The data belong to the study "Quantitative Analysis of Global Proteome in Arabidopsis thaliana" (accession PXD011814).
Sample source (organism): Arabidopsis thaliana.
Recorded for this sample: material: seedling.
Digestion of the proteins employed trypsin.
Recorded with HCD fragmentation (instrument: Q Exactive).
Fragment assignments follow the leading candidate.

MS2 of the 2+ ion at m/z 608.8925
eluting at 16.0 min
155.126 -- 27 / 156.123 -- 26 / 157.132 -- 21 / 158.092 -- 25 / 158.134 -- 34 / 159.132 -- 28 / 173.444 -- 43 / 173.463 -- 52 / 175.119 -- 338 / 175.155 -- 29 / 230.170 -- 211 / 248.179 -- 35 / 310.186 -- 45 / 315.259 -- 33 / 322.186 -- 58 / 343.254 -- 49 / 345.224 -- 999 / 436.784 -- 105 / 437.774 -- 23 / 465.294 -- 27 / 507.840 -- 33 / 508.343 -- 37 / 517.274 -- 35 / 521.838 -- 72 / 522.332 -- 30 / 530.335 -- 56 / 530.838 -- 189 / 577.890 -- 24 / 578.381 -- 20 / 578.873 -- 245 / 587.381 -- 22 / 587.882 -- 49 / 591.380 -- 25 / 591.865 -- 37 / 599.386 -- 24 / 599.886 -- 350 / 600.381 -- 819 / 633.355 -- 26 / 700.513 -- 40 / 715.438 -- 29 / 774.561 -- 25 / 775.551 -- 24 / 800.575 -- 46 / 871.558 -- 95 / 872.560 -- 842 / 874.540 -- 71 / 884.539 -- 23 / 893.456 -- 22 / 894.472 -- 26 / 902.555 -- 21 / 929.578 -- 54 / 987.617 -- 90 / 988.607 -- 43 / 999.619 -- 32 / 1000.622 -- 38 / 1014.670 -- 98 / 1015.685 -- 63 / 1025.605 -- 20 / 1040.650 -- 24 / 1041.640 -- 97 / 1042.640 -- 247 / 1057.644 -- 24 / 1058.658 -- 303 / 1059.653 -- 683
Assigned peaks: y1 +R (175.119), y3 +GL (345.224), y5 +GD (517.274), y6 +K[TMT6plex] (874.540), y6^2 (437.774), b1 +[TMT6plex]-L (343.254), b2 +K[TMT6plex] (700.513), b4 +GD (872.560), b4^2 (436.784), b5 +G (929.578), b5^2 (465.294), b6^2 +L (521.838), y1-NH3 (158.092), a1 (315.259), p-H2O^2 (599.886), p-NH3^2 (600.381), tag ion (230.170)
Peptide call: [TMT6plex]-LK[TMT6plex]GDGLR, 85%
Modifications: a TMT 6/10/11-plex tag on the N-terminus and a TMT 6/10/11-plex tag on K2 | Chemical formula: C48[13C]8H99N13[15N]2O14 | Precursor mass error: -0.0 ppm | Matched intensity: 55% | Bond coverage: 5 of 6 | Residues the ladder does not order: G3-D4